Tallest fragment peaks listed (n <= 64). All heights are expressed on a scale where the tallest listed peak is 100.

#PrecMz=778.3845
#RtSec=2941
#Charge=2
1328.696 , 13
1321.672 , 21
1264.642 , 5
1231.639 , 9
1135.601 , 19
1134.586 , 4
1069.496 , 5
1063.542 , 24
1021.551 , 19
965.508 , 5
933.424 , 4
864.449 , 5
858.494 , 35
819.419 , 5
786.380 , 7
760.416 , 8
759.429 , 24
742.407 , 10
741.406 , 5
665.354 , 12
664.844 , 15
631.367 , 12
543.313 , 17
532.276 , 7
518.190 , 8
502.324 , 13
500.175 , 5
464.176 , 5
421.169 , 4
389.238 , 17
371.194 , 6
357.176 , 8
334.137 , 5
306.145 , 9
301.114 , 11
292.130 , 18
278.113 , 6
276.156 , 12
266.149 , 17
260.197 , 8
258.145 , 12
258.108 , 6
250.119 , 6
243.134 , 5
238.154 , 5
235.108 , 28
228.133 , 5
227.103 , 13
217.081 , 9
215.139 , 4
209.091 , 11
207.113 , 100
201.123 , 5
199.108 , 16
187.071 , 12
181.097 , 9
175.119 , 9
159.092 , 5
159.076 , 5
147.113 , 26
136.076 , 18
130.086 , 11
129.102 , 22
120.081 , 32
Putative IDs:
#1 SFGENYVQEIIEK - near certain
Elemental formula: C70H106N16O24 | Monoisotopic mass: 1554.7566 Da | Error: -1.4 ppm | Matched intensity: 65% | Backbone bonds with an ion: 11 of 12 | Species: Arabidopsis thaliana | Neutral mass: 1554.754 Da | Residues the ladder does not order: S1-F2
Ion assignments: {"y1": 147.113, "y2": 276.156, "y3": 389.238, "y4": 502.324, "y5": 631.367, "y6": 759.429, "y7": 858.494, "y8": 1021.551, "y9": 1135.601, "y10": 1264.642, "y11": 1321.672, "b2": 235.108, "b3": 292.130, "b4": 421.169, "y1-H2O": 129.102, "y1-NH3": 130.086, "y2-H2O": 258.145, "b5-NH3": 518.190, "a2": 207.113, "int GE-CO": 159.076, "int GE": 187.071, "int EI-CO": 215.139, "int VQ": 228.133, "int EI": 243.134, "int NY-CO": 250.119, "int QE": 258.108, "int NY": 278.113, "int GEN": 301.114, "int VQE": 357.176, "int QEI": 371.194, "int GENY": 464.176, "imm F": 120.081, "imm Y": 136.076}
Likely interfering peptide: EPPPAPFFEPGELK, charge 2, m/z 777.90; its peaks: b2 227.103, y2 260.197, y5 543.313, y9 1063.542, y10 1134.586, y11 1231.639, y12 1328.696

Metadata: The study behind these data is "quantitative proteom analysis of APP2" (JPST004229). Source organism: Arabidopsis thaliana. Peptides were generated by digestion with trypsin. MS instrument: Orbitrap Exploris 480 | fragmentation: HCD.